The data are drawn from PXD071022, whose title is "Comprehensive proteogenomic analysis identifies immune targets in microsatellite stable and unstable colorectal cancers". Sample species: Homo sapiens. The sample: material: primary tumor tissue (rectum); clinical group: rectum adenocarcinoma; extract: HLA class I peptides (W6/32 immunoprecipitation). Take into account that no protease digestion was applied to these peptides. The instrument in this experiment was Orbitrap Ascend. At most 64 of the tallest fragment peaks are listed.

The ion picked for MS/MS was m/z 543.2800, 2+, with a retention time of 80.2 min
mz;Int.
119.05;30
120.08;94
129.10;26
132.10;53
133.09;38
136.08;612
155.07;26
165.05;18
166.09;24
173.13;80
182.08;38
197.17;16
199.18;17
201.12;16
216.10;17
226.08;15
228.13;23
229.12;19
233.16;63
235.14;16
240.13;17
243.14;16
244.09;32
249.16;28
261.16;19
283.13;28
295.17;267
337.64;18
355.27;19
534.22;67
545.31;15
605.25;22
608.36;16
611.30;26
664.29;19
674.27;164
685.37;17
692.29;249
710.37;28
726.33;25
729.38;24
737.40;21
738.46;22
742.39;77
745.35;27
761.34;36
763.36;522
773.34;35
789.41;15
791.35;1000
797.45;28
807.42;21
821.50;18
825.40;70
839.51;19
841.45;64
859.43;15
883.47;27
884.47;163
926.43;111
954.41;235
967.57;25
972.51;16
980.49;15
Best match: FLDVEKTSF
Assignment confidence: 90%
Modifications: none | Calculated mass: 1084.5441 Da | Error: +1.3 ppm | Matched intensity: 7% | Cleavages seen: 4 of 8 | Organism: Homo sapiens | Precursor neutral mass: 1084.545 Da | Order taken from the database: F1-L2, E5-S8
Ions assigned:
y_1 +F	166.09
y_5	611.30
y_6 +V	710.37
y_7 +D	825.40
b_2 +FL	261.16
a_2	233.16
F immonium	120.08